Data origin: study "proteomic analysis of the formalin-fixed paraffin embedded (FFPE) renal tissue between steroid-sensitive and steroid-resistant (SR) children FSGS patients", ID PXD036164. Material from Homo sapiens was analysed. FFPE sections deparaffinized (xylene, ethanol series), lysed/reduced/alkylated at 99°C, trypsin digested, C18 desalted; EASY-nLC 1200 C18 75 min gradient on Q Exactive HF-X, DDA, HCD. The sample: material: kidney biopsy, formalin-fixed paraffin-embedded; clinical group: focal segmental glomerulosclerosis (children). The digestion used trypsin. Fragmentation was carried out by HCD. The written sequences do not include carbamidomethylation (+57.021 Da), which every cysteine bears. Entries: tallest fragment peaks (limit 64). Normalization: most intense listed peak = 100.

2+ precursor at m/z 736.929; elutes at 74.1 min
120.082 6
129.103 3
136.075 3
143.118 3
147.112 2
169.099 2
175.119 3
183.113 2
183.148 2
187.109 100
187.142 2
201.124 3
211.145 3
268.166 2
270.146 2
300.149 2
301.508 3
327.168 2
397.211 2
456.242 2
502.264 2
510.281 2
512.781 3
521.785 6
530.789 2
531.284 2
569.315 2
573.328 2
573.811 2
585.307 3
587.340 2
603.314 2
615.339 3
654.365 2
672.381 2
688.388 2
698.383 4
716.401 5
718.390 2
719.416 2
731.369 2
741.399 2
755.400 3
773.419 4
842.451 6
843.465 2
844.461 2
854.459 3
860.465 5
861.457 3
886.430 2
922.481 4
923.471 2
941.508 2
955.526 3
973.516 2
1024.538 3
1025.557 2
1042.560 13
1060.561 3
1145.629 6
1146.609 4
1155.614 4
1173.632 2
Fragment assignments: 187.11 y2; 456.24 b5; 603.31 b6; 716.40 b7; 773.42 b8; 860.47 b9; 973.52 b10; 1060.56 b11; 1173.63 b12; 169.10 y2-H2O; 585.31 b6-H2O; 698.38 b7-H2O; 755.40 b8-H2O; 842.45 b9-H2O; 955.53 b10-H2O; 1042.56 b11-H2O; 183.11 int. SL-H2O; 183.15 int. PI-CO; 201.12 int. SL; 211.15 int. PI; 268.17 int. PIG; 502.26 int. PIGSF; 120.08 imm F
Leading candidate: TPIGSFLGSLSLLPA, 99%
Modified residues: none
Theoretical neutral mass: 1471.8286 Da
Explained intensity: 64%
Cleavages seen: 9 of 14
Species: Homo sapiens
Measured neutral mass: 1471.843 Da
Order not shown by the fragments: T1-S5, P14-A15